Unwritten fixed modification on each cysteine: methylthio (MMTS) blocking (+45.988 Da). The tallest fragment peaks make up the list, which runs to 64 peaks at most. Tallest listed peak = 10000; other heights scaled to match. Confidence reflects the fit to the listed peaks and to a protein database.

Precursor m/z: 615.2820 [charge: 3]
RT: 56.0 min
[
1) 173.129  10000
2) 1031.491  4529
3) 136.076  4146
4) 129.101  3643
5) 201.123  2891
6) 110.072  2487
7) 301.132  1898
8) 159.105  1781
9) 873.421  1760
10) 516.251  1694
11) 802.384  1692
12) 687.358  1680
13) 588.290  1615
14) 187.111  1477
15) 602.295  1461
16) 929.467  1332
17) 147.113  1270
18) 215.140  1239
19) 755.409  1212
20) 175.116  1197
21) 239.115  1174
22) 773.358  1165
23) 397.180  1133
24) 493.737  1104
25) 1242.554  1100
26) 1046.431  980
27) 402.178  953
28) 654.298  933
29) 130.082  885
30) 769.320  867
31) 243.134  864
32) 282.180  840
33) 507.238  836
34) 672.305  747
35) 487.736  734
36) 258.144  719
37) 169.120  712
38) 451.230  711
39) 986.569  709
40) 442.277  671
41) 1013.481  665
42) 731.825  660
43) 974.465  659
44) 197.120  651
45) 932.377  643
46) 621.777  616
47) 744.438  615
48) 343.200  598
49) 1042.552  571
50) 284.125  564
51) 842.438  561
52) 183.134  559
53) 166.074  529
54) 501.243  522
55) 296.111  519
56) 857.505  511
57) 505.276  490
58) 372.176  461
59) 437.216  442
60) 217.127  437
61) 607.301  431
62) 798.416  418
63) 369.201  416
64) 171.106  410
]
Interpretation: SLYHTPVNYDKETCK - 0.99
Modifications: only the fixed ones
Chemical formula: C80H122N20O26S2
Monoisotopic mass: 1842.8281 Da
Precursor error: -2.1 ppm
Explained intensity: 39%
Bond coverage: 9 of 14
Protein: Beta-microseminoprotein (LOC100858647, A0A8V0ZHU1)
Taxon: Gallus gallus
Precursor neutral mass: 1842.824 Da
Residues whose order the peaks leave open: S1-L2, Y3-H4, P6-V7, K11-T13
Fragment assignments:
110.072,imm H
136.076,imm Y
147.113,y1
173.129,a2
201.123,b2
296.111,y2
402.178,internal YHT
501.243,b4
602.295,b5
621.777,y10++
654.298,y5
672.305,y11++
731.825,y12-H2O++
769.320,y6
798.416,b7
932.377,y7
1046.431,y8
1242.554,y10

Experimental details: Sample origin: Gallus gallus. Sample conditions: strain: specific-pathogen-free White Leghorn; material: spleen; time: 4 days post-infection. Digested with trypsin. Tandem mass spectra were obtained on Q Exactive.